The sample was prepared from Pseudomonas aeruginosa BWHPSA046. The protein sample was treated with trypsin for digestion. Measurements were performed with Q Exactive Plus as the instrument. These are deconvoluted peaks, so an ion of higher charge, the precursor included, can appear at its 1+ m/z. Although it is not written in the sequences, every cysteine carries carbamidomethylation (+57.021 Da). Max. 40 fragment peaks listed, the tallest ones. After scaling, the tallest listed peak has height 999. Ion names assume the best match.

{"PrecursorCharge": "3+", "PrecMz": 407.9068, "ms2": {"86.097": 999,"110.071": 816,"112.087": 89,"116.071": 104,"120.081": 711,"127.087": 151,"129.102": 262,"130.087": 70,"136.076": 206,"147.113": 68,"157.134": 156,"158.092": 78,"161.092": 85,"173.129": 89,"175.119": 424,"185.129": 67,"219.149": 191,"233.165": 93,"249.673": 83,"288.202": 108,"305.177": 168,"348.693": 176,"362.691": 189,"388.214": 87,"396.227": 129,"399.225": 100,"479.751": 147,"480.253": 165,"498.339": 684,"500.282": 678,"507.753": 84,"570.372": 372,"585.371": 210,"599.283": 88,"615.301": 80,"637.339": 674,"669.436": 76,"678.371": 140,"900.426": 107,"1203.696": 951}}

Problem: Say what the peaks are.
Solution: 175.119 y1 +R, 288.202 y2 +L, 498.339 y4 +PL, 249.673 y4++, 585.371 y5 +S, 500.282 b4, 637.339 b5 +H, 362.691 b6++ +S, 158.092 y1-NH3, 127.087 b2-NH3++, 86.097 imm L/I, 110.071 imm H, 112.087 imm R-NH3

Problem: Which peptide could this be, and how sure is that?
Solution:
1. RLTEHSPLLR 0.99

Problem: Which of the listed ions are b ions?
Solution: b4, b5 and b6.